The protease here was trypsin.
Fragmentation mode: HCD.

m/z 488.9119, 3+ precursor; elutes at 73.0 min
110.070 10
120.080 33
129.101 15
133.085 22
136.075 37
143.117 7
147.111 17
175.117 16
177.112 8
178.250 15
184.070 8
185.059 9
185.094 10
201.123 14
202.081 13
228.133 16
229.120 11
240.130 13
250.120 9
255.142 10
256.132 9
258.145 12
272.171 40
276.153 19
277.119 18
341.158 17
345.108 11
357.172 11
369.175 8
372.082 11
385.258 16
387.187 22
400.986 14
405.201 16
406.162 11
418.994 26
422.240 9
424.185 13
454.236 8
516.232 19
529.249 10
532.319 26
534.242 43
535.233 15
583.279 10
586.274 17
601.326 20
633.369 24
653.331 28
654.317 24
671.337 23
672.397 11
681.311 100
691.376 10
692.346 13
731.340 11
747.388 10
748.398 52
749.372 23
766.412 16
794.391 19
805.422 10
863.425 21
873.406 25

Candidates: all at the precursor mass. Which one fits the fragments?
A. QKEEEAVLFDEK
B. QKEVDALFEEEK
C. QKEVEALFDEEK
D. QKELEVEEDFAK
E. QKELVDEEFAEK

B, sequence QKEVDALFEEEK. Number of matched b and y ions: 2 for A, 8 for B, 3 for C, 1 for D and 2 for E.

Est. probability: 0.99
Ions assigned: y5 681.311, y4 534.242, b2-H2O++ 120.080, b6-H2O 653.331, b6-NH3 654.317, b6 671.337, y3-H2O 387.187, y4-H2O 516.232, y2 276.153, y6 794.391, int. FE 277.119, y5++ 341.158, y1 147.111, y3 405.201, b7-H2O 766.412, y1-H2O 129.101, int. EV-CO 201.123, b2-NH3 240.130, y2-H2O 258.145, int. EV 229.120, int. FEE 406.162, b5-NH3 583.279, b3-NH3++ 185.094, b3-NH3 369.175